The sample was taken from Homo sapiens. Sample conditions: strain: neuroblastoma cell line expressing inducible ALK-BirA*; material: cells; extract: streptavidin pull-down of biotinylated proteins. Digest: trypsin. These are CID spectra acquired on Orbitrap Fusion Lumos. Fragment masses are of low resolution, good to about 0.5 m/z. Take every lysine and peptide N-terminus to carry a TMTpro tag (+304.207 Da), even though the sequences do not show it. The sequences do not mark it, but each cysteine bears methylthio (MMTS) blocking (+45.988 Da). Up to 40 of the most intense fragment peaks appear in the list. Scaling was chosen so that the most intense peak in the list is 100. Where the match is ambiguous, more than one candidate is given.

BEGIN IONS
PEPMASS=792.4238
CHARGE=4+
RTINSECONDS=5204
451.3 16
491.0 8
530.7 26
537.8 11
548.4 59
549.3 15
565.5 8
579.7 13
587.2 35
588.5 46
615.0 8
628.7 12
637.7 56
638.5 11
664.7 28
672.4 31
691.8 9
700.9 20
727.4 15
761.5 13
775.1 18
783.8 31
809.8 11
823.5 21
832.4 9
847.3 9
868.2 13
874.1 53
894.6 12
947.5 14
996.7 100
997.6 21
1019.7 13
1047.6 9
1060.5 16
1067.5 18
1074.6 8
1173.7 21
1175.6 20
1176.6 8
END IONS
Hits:
  DGLLENQTPEFFQDVCKPK (prob. 99%)
Modifications: only the fixed ones
Chemical formula: C123[13C]21H227N27[15N]6O41S2
Precursor mass error: +0.0 ppm
Explained intensity: 42%
Bond coverage: 10 of 18
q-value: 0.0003
Neutral mass: 3165.666 Da
Residues whose order the peaks leave open: D1-E5, N6-Q7, P9-F11, F12-Q13
Ion assignments:
996.7 → y11^2
548.4 → y2
588.5 → b8^2
672.4 → y6^2
1175.6 → b8
775.1 → b11^2
451.3 → y1
549.3 → y2 M+1
1019.7 → b15^2
832.4 → b5
565.5 → y4^2
491.0 → y3^2
1074.6 → b7
615.0 → y5^2
1176.6 → b8 M+1